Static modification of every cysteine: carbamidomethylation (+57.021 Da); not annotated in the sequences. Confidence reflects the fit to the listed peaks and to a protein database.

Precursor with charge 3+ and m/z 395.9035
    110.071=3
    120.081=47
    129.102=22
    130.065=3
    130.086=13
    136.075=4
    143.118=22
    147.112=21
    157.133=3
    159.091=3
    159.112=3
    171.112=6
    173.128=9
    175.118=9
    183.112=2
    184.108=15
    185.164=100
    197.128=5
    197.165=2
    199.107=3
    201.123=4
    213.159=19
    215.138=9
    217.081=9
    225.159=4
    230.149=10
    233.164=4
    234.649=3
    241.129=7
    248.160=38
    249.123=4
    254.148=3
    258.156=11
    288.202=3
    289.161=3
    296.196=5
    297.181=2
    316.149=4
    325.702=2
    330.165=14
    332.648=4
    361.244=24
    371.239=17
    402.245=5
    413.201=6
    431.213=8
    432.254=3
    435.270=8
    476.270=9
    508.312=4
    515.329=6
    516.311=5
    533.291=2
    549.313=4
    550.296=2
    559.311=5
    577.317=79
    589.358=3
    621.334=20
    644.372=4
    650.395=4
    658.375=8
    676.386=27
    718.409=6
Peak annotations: 147.112 is y1 +K, 248.160 is y2 +T, 361.244 is y3 +L, 508.312 is y4 +F, 718.409 is y6 +E[Dehydrated]V, 258.156 is b2 +TR, 371.239 is b3 +I, 234.649 is b4++ +P, 129.102 is y1-H2O, 130.086 is y1-NH3, 230.149 is y2-H2O, 241.129 is b2-NH3, 120.081 is Imm-F
Putative peptide: TRIPE[Dehydrated]VFLTK
Probability: 85%
Close rivals: other 15%
Modified residues: dehydration on E5; Theoretical neutral mass: 1184.6917 Da; Backbone bonds with an ion: 7 of 9; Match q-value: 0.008; Neutral mass: 1184.689 Da; Residues whose order the peaks leave open: T1-R2, E5-V6

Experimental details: The peptides come from proteins digested with trypsin. Note that the instrument was Q Exactive HF-X.